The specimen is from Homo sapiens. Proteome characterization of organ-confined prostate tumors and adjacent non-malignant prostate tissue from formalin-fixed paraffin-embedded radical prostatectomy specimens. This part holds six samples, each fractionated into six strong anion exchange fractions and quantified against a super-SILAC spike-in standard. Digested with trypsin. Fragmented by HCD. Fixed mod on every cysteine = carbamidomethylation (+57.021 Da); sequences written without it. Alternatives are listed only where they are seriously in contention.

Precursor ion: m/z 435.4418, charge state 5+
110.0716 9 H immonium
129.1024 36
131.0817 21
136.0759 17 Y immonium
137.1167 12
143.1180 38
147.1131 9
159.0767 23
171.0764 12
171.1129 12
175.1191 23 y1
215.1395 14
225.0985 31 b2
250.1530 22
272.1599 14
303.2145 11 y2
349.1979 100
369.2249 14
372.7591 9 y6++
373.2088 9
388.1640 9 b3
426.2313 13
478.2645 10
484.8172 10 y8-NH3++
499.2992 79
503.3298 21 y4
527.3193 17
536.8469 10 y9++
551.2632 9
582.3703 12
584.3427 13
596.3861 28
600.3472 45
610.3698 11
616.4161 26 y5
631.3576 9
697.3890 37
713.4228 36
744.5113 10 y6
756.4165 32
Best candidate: SHYKVGENADSQIKLSIKR
Confidence in the match: strong
Modified residues: none
Error: +3.4 ppm
Matched intensity: 21%
Protein match: Histone H1.0 (H1-0, P07305)
Position in protein: 56-74
Protein's organism: Homo sapiens
Observed mass: 2172.173 Da